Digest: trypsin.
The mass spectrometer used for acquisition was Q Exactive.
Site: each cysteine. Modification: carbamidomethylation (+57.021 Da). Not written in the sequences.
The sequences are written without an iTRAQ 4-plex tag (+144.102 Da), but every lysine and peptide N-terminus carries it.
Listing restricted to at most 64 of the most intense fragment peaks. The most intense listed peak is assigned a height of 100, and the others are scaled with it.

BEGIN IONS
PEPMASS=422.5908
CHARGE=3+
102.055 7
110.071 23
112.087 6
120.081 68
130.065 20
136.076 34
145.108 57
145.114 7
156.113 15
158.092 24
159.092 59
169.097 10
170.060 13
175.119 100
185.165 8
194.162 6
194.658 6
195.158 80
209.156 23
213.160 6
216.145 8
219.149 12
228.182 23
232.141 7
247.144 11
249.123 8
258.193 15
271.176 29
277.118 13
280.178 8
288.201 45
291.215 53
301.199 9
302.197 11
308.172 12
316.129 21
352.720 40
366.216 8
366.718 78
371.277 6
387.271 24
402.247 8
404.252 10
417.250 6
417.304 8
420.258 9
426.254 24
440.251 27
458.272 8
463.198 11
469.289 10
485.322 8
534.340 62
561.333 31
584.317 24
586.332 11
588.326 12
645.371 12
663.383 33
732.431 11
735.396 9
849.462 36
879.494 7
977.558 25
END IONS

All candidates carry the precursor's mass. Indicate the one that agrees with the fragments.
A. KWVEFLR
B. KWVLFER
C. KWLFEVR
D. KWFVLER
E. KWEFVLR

Choice E (KWEFVLR). Matching the b and y ions to the spectrum gives 7 for A, 6 for B, 6 for C, 7 for D and 13 for E.

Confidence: 99%
Peak annotations:
102.055: E immonium
112.087: R-NH3 immonium
120.081: F immonium
145.108: intact tag
158.092: y1-NH3
159.092: W immonium
175.119: y1
185.165: VL-CO internal
209.156: b1++
213.160: VL internal
219.149: FV-CO internal
247.144: FV internal
249.123: EF-CO internal
271.176: y2-NH3
277.118: EF internal
288.201: y2
302.197: b2++
316.129: WE internal
366.718: b3++
387.271: y3
417.304: b1
440.251: b4++
463.198: WEF internal
534.340: y4
645.371: y5-H2O
663.383: y5
732.431: b3
849.462: y6
879.494: b4